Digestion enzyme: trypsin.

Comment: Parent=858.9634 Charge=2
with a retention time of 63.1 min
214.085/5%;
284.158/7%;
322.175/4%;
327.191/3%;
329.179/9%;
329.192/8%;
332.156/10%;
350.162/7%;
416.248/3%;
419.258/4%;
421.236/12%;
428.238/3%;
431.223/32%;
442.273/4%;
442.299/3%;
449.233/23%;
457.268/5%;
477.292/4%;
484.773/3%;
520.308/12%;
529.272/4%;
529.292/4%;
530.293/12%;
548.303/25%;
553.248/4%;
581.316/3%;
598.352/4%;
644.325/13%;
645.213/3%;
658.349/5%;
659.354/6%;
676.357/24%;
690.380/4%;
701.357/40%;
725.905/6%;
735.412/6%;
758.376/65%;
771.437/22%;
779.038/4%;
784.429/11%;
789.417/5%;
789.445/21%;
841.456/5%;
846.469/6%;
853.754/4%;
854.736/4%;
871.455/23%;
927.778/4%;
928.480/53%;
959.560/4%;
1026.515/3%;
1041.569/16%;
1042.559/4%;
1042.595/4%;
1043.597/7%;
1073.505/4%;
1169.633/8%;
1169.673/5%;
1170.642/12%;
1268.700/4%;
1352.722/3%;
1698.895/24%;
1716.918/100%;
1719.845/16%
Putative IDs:
- FTTVVQIGIGGSDLGPR (0.99)
Calculated monoisotopic mass: 1715.9206 Da
Mass error: -4.9 ppm
Intensity explained: 71%
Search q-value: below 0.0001
Neutral mass: 1715.912 Da
Residues the ladder does not order: F1-V4, S12-D13, G15-R17
Assignments: a3 (322.175), y3 (329.192), b3-H2O (332.156), b4-H2O (431.223), y4 (442.273), b4 (449.233), a5 (520.308), b5-H2O (530.293), b5 (548.303), y6 (644.325), b6-H2O (658.349), b6 (676.357), y7 (701.357), y15-H2O^2+ (725.905), y8 (758.376), b7-H2O (771.437), b7 (789.445), b8 (846.469), y9 (871.455), y10 (928.480), b9 (959.560), y11 (1041.569), y12 (1169.633), y13 (1268.700), precursor (1716.918)